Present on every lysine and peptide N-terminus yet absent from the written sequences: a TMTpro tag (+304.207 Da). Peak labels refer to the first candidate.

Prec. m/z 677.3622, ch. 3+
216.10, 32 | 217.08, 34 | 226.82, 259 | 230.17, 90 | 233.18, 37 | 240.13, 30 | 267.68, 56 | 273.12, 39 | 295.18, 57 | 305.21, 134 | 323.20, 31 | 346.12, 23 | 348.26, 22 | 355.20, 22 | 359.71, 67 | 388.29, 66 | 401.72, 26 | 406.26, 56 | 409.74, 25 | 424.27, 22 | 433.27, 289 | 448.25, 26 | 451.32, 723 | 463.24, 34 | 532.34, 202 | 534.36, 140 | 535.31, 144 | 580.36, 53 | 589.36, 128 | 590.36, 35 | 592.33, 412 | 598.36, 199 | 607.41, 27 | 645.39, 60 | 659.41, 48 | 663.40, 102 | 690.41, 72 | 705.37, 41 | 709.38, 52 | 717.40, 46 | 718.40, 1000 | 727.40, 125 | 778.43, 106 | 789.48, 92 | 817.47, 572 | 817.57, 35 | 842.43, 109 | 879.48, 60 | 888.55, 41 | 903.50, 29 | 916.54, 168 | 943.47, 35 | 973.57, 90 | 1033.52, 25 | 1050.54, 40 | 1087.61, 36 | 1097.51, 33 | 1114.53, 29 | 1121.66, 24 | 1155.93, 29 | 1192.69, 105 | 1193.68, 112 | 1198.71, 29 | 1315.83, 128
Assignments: 451.32 y(1)+, 598.36 y(2)+, 727.40 y(3)+, 842.43 y(4)+, 943.47 y(5)+, 1114.53 y(7)+, 433.27 b(1)+, 532.34 b(2)+, 589.36 b(3)+, 718.40 b(4)+, 817.47 b(5)+, 916.54 b(6)+, 973.57 b(7)+, 1087.61 b(8)+, 534.36 y(2)-CH4SO+, 663.40 y(3)-CH4SO+, 709.38 y(3)-H2O+, 355.20 y(3)-H2O++, 778.43 y(4)-CH4SO+, 879.48 y(5)-CH4SO+, 463.24 y(5)-H2O++, 1050.54 y(7)-CH4SO+, 1097.51 y(7)-NH3+, 690.41 a(4)+, 789.48 a(5)+, 888.55 a(6)+, 216.10 int(NT), 217.08 int(TD), 273.12 int(GNT), 346.12 int(TDE), 305.21 intact tag
Possible peptides:
1. QVGEVVGNTDEM[+15.9949]K | near certain
Modified residues: oxidation on M12; Intensity explained: 68%; Organism: Bdellovibrio bacteriovorus; Order taken from the database: none

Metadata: Origin (species): Bdellovibrio bacteriovorus HD100. Sample details: strain: HD100 and K-12 MG1655; material: cell pellet; genotype: wild type; medium: Ca/HEPES buffer. Proteolysis: trypsin. The instrument was Orbitrap Fusion Lumos.